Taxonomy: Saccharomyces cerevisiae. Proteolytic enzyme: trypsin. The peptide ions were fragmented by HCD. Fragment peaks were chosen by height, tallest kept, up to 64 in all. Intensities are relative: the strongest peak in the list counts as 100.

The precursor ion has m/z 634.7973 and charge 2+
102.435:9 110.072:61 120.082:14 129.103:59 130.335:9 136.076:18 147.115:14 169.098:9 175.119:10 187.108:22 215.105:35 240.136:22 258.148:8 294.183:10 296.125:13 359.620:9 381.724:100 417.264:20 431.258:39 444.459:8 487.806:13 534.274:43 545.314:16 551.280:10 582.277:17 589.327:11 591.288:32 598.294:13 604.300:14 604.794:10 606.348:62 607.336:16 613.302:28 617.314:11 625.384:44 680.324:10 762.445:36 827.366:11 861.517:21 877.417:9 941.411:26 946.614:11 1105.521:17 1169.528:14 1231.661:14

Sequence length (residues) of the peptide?
It contains 10 residues.

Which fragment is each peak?
294.183 is y2 +KF, 551.280 is y4 +QE, 680.324 is y5 +E, 827.366 is y6 +M(ox), 941.411 is y7 +N, 1169.528 is y9 +DI, 215.105 is b2 +VD, 877.417 is y7-64, 1105.521 is y9-64, 187.108 is a2, 120.082 is Imm-F

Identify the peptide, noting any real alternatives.
VDINM(ox)EQEKF
Conf.: 99%

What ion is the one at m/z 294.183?
mz=294.183; ion=y2; description=the last 2 residues (KF), charge 1+